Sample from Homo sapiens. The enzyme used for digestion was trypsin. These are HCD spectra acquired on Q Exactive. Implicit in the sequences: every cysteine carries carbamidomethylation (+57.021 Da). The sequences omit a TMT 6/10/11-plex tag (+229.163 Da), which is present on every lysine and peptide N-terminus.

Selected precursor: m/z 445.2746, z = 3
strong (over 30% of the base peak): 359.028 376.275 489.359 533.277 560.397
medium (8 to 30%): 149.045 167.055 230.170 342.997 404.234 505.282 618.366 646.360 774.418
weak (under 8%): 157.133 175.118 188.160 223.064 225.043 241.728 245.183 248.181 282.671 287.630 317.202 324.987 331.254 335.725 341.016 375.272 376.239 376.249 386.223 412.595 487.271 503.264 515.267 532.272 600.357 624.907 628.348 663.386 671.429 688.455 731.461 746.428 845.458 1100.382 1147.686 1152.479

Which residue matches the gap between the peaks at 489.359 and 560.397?
Gap 71.038: alanine (A), residue mass 71.037.

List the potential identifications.
SSELQAIK (99%)

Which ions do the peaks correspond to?
230.17: whole tag
245.18: y(2)^2
317.20: b(1)
376.24: a(2)
376.28: y(1)
386.22: b(2)-18
404.23: b(2)
489.36: y(2)
505.28: a(3)
515.27: b(3)-18
533.28: b(3)
560.40: y(3)
618.37: a(4)
628.35: b(4)-18
646.36: b(4)
671.43: y(4)-17
688.46: y(4)
746.43: a(5)
774.42: b(5)
845.46: b(6)

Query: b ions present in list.
b1, b2, b3, b4, b5 and b6.